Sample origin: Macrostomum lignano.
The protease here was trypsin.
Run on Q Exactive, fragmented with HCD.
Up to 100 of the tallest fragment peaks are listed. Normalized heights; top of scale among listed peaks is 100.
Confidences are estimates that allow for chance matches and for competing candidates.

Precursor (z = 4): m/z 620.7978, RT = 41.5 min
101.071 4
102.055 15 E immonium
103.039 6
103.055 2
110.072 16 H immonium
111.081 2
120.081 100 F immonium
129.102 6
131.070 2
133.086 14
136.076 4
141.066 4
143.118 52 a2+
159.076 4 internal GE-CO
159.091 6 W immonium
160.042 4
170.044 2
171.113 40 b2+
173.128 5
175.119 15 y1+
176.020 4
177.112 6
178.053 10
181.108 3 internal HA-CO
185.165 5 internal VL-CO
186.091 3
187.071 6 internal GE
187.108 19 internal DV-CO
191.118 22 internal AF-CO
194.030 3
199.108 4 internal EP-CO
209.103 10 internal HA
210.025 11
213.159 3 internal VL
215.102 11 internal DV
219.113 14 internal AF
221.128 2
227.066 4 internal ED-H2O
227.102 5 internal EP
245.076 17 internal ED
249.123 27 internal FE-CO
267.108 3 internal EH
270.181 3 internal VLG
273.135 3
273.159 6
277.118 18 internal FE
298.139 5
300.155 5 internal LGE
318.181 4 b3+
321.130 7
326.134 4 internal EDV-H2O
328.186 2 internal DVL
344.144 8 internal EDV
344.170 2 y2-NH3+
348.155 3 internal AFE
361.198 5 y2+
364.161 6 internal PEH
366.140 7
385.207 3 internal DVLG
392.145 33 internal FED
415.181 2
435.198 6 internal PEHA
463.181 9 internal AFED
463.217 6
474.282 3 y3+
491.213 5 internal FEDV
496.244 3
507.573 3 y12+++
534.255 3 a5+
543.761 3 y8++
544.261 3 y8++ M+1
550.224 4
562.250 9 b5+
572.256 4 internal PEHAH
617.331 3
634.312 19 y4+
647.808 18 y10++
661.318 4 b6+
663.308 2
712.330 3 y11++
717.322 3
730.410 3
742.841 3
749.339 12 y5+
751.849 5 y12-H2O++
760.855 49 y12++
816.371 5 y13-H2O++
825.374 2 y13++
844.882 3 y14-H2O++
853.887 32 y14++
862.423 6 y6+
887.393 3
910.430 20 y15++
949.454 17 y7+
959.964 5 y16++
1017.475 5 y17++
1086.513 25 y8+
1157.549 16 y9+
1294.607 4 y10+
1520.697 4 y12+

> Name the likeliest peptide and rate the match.
1. VAFEDVLGEPEHAHSIDC[+57.0215]LWR: very high, 99%

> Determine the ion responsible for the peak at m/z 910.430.
m/z 910.430 is y15++: the last 15 residues (LGEPEHAHSIDCLWR), charge 2+.

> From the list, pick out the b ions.
b2, b3, b5 and b6.